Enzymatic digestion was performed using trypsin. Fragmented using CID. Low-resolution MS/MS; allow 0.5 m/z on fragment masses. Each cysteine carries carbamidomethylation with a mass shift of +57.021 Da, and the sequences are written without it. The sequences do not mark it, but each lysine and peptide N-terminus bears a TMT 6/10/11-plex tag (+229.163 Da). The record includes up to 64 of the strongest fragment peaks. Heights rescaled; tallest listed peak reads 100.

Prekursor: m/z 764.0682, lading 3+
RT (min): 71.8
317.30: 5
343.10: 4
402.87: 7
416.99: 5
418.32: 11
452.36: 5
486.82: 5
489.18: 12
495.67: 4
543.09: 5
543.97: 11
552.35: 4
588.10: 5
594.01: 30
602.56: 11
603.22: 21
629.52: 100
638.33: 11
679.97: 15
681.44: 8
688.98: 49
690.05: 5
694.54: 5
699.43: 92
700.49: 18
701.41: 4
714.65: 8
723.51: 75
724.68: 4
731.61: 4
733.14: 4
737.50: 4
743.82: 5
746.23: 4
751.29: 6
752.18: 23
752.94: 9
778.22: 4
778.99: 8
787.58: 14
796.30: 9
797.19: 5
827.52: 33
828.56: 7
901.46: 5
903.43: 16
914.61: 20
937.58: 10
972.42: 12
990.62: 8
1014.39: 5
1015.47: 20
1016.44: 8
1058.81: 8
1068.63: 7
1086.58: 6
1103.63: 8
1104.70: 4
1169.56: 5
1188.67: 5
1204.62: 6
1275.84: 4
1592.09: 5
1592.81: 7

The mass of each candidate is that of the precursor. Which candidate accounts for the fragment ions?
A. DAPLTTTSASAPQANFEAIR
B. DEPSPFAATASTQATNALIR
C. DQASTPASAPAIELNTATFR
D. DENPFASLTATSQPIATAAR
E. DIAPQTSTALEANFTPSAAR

The peptide is DENPFASLTATSQPIATAAR (D). b and y ions matched in the spectrum: 7 for A, 1 for B, 3 for C, 19 for D and 2 for E.

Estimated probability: 0.99
Annotated peaks: 418.32 y(4) | 489.18 y(5) | 602.56 y(6) | 699.43 y(7) | 827.52 y(8) | 914.61 y(9) | 1015.47 y(10) | 543.97 y(11)²⁺ | 694.54 y(14)²⁺ | 903.43 b(6) | 990.62 b(7) | 1103.63 b(8) | 1204.62 b(9) | 1275.84 b(10) | 638.33 b(10)²⁺ | 688.98 b(11)²⁺ | 796.30 b(13)²⁺ | 901.46 b(15)²⁺ | 1058.81 b(19)²⁺ | 681.44 y(7)-H2O | 1068.63 y(11)-H2O | 972.42 b(7)-H2O | 629.52 b(10)-H2O²⁺ | 679.97 b(11)-H2O²⁺ | 723.51 b(12)-H2O²⁺ | 787.58 b(13)-H2O²⁺ | 594.01 y(12)²⁺ or b(9)-H2O²⁺ | 700.49 y(7)+i | 828.56 y(8)+i | 1016.44 y(10)+i | 1104.70 b(8)+i